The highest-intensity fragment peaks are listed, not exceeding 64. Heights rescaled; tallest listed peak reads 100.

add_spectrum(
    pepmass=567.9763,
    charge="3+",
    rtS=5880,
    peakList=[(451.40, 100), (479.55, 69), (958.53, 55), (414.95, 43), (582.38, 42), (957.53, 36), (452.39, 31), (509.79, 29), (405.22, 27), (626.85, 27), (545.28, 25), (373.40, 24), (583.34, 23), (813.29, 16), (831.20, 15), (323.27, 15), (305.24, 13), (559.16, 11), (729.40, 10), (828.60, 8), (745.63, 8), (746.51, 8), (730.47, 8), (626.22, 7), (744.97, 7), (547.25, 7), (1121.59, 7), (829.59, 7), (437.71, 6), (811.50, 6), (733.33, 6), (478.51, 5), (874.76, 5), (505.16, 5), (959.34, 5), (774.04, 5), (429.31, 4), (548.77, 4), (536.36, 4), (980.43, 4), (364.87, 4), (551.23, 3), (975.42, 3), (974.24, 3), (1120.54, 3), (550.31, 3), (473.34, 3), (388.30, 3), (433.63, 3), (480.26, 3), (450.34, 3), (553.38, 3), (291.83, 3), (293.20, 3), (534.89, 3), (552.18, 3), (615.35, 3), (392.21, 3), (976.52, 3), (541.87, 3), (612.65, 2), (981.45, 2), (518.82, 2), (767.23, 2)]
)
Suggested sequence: [TMTpro]-GYGFVEYMK[TMTpro] (99%)
Elemental formula: C68[13C]14H122N12[15N]4O20S
Theoretical neutral mass: 1700.9093 Da
Backbone bonds with an ion: 4 of 8
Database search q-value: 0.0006
Protein match: Ribonucleoprotein PTB-binding 2 (RAVER2, Q9HCJ3)
Position in protein: 184-192
Taxon: Homo sapiens
Order taken from the database: G1-F4, Y7-M8
Ions assigned: y3 2+ at 373.40; b5 2+ at 414.95; y4 2+ at 437.71; y1 at 451.40; y1 isotope at 452.39; b6 2+ at 479.55; y2 or b3 at 582.38; b4 at 729.40; y3 at 745.63; b5 at 828.60; b6 at 957.53

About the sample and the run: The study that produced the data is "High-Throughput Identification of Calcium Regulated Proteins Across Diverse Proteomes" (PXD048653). Sample from Homo sapiens. Recorded for this sample: strain: HEK293T; material: cell lysate, soluble fraction after heating; treatment: thermal gradient 42-62 °C (PISA); fraction: 2. The digest was prepared with trypsin. Note that the data were acquired on Orbitrap Eclipse with CID fragmentation. Expect fragment mass errors of up to 0.5 m/z.